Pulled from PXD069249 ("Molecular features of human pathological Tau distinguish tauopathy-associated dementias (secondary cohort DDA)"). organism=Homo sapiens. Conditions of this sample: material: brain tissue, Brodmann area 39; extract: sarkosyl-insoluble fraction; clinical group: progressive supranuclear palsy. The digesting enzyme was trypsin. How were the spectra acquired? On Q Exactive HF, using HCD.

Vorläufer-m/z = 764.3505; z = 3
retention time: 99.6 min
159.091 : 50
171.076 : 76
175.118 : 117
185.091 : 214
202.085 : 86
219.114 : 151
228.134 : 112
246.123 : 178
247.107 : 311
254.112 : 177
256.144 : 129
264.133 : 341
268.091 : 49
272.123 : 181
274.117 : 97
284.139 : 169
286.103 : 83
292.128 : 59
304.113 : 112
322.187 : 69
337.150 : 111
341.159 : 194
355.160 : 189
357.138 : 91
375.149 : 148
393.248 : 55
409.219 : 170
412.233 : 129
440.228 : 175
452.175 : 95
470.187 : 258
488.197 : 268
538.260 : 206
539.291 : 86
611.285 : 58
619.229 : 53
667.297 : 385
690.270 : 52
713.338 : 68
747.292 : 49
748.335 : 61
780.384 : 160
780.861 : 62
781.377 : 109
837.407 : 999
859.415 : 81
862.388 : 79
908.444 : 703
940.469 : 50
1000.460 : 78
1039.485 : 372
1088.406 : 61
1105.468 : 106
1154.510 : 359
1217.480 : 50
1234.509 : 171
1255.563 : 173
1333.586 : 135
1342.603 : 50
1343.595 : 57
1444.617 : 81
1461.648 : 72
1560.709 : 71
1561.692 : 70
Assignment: QYPWGVVQVENENHCDFVK 0.90
Modified residues: none
Formula: C103H147N27O31S
Mass error: -7.9 ppm
Order not fixed by the main ion series: Q1-Y2, P3-V6, N11-E12, C15-D16, F17-K19
Assignments: 393.248 y3, 611.285 y5, 748.335 y6, 862.388 y7, 1105.468 y9, 1234.509 y10, 1333.586 y11, 667.297 y11^2, 1461.648 y12, 1560.709 y13, 780.861 y13^2, 1000.460 y17^2, 292.128 b2, 1217.480 y10-NH3, 1444.617 y12-NH3, 274.117 b2-H2O, 713.338 b6-H2O, 940.469 b8-H2O, 264.133 a2, 341.159 internal-PWG, 440.228 internal-PWGV, 159.091 immonium W